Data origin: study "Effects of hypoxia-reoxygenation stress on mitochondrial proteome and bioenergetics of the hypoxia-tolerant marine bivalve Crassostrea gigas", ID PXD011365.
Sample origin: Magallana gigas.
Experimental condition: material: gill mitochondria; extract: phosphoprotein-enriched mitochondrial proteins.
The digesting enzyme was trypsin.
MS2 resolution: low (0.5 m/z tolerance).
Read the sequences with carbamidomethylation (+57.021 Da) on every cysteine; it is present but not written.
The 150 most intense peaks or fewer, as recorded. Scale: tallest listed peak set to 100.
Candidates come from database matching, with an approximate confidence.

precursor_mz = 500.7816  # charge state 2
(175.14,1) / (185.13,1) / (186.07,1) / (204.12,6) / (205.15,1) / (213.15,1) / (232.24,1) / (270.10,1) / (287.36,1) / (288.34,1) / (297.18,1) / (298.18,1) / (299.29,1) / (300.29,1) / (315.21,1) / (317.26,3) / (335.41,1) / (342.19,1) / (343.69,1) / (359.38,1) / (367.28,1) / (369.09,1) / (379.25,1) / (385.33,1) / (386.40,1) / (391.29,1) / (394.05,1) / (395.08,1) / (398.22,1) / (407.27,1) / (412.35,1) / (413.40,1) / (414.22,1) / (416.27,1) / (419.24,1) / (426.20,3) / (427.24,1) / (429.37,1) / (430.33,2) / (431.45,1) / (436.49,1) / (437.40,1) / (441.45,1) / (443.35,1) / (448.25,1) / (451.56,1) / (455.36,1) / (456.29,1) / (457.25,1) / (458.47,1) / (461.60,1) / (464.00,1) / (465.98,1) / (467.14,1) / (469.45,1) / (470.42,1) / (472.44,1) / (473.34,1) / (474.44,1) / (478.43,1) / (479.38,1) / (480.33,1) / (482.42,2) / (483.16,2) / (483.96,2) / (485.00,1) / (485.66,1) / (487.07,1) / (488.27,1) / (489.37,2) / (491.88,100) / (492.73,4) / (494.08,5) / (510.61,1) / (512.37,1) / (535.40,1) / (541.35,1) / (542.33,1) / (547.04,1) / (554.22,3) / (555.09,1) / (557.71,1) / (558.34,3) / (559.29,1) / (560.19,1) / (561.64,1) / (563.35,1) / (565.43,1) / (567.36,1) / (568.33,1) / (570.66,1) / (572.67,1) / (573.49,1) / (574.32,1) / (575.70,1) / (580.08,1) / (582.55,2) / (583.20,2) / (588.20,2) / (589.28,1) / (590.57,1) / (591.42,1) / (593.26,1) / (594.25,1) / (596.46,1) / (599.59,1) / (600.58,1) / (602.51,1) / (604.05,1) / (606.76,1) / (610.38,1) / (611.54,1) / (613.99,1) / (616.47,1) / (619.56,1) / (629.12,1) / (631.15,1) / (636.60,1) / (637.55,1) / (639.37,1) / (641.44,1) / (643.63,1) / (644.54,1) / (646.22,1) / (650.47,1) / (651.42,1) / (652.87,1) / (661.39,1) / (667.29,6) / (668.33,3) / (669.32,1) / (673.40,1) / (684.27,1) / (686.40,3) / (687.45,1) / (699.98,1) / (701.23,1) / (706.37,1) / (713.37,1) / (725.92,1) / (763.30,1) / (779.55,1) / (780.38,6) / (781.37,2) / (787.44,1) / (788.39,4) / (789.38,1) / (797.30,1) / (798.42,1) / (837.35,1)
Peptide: QWQQLIGK (99%)
Elemental formula: C46H73N13O12
Calculated mass: 999.5502 Da
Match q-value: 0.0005
Measured neutral mass: 999.549 Da
Order not shown by the fragments: Q1-W2, G7-K8
What each peak is: {"491.88": "prec-H2O²⁺", "204.12": "y2", "667.29": "b5-NH3", "780.38": "b6-NH3", "558.34": "y5", "317.26": "y3", "668.33": "b5-NH3 iso1", "426.20": "b3-NH3", "554.22": "b4-NH3", "686.40": "y6", "430.33": "y4", "781.37": "b6-NH3 iso1", "555.09": "b4-NH3 iso1", "559.29": "y5 iso1", "687.45": "y6 iso1", "431.45": "y4 iso1", "427.24": "b3-NH3 iso1"}